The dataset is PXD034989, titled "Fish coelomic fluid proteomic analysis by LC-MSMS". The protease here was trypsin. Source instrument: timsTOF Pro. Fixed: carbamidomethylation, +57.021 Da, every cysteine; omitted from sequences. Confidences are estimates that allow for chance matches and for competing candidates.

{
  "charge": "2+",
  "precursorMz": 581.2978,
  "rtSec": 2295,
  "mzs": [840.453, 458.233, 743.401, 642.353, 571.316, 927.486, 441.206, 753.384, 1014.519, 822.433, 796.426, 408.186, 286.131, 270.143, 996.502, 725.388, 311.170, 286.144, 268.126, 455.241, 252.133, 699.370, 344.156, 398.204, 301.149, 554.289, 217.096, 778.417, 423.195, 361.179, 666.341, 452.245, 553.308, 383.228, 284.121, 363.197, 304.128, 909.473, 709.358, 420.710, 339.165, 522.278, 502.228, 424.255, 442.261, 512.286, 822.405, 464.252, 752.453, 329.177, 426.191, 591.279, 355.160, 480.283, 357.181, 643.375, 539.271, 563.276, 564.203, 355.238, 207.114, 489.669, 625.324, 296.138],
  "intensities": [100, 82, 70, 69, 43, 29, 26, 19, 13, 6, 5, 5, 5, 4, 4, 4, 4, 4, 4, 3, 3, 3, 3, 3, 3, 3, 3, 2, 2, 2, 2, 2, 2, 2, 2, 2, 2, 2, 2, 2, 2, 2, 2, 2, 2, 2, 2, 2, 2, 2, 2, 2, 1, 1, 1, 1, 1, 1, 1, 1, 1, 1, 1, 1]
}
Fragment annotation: {"361.179": "y3 +GER", "458.233": "y4 +P", "571.316": "y5 +L", "642.353": "y6 +A", "743.401": "y7 +T", "840.453": "y8 +P", "927.486": "y9 +S", "1014.519": "y10 +S", "591.279": "b6", "344.156": "y3-NH3", "441.206": "y4-NH3", "553.308": "y5-H2O", "554.289": "y5-NH3", "625.324": "y6-NH3", "725.388": "y7-H2O", "363.197": "y7-H2O++", "909.473": "y9-H2O", "455.241": "y9-H2O++", "996.502": "y10-H2O", "217.096": "b2-H2O", "304.128": "b3-H2O", "502.228": "b5-H2O", "207.114": "a2", "563.276": "a6", "252.133": "internal PTA-H2O", "270.143": "internal PTA", "284.121": "internal PGE", "383.228": "internal PTAL", "480.283": "internal PTALP"}
Ranked matches:
1) FSSPTALPGER - 99%
Modified residues: none | Formula: C51H80N14O17 | Calculated monoisotopic mass: 1160.5826 Da | Precursor error: -1.3 ppm | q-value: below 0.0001 | Order not shown by the fragments: G9-R11